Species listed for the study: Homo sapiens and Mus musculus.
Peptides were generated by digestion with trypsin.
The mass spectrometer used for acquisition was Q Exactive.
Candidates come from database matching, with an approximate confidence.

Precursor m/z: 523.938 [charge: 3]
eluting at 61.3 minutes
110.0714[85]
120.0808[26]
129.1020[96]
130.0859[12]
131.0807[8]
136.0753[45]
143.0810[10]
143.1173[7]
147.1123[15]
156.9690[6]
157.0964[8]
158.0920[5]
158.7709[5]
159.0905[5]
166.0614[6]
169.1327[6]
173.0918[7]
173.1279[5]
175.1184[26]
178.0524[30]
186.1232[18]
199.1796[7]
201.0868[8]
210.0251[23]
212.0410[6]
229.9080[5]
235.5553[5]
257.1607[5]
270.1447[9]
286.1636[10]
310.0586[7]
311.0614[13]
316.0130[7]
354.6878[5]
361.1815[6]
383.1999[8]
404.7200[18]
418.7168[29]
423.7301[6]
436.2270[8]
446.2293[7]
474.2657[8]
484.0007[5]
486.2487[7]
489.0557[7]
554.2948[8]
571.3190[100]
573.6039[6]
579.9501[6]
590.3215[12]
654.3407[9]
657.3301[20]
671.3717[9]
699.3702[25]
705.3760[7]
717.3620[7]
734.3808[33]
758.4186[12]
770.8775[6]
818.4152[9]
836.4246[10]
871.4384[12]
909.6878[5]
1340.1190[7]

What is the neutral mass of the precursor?
Mass (neutral) 1568.792 Da, computed as (m/z − 1.00728) × 3.

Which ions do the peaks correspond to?
110.0714 → imm H
120.0808 → b3-H2O++
136.0753 → imm Y
158.0920 → y1-NH3+
173.0918 → int AE-CO
175.1184 → y1+
186.1232 → int GK
201.0868 → int AE
257.1607 → b3+
286.1636 → y5++
361.1815 → y3+
418.7168 → b8++
436.2270 → y7++
474.2657 → y4+
554.2948 → y5-NH3+
571.3190 → y5+
657.3301 → y11++
671.3717 → a7+
699.3702 → b7+
717.3620 → y6-NH3+
734.3808 → y6+
818.4152 → b8-H2O+
836.4246 → b8+
871.4384 → y7+

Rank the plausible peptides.
AGKAEELHYPLGER 99%

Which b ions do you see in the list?
b3, b7 and b8.

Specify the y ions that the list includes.
y1, y3, y4, y5, y6, y7 and y11.

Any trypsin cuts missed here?
1 (after K3).

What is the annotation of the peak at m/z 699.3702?
The ion b7+ gives the peak at m/z 699.3702; it corresponds to the first 7 residues (AGKAEEL), charge 1+.